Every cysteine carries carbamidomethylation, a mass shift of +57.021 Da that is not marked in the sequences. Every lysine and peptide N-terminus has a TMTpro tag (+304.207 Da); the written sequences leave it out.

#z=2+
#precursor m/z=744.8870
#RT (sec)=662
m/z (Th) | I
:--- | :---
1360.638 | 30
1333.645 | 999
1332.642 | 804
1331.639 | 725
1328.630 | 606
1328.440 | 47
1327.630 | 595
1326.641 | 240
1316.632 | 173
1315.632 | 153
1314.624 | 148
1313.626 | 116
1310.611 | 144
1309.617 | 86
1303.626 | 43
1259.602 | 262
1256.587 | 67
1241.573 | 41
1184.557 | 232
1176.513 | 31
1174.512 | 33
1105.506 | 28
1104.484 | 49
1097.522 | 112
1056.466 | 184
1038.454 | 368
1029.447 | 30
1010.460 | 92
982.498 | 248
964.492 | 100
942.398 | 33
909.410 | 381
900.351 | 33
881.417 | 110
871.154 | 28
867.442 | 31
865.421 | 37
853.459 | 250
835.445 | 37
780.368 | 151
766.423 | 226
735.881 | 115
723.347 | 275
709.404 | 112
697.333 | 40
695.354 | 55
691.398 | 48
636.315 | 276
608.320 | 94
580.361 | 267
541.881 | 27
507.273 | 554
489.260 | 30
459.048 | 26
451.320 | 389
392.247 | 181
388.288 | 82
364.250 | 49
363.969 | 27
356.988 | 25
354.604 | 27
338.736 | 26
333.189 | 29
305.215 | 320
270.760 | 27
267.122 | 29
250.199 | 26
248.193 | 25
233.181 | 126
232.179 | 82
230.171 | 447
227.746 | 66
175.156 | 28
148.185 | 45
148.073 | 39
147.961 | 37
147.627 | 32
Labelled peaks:
451.32: y1
580.36: y2
709.40: y3
766.42: y4
853.46: y5
982.50: y6
1097.52: y7
392.25: b1
507.27: b2
636.32: b3
723.35: b4
780.37: b5
909.41: b6
1038.45: b7
691.40: y3-H2O
835.45: y5-H2O
964.49: y6-H2O
489.26: b2-H2O
364.25: a1
608.32: a3
695.35: a4
881.42: a6
1010.46: a7
735.88: precursor-H2O++
305.22: intact tag
Likeliest peptide: SDESGEEK 0.99
Molecular formula: C49[13C]14H103N11[15N]4O25; Calculated mass: 1487.7601 Da; Mass error: -0.4 ppm; Explained intensity: 40%; Cleavages seen: 7 of 7; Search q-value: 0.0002; Organism: Homo sapiens; Observed mass: 1487.759 Da

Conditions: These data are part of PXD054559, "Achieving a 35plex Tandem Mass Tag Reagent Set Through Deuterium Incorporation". The sample was sourced from Homo sapiens. Sample conditions: material: cells. The proteins had been digested by trypsin. Fragmentation: HCD.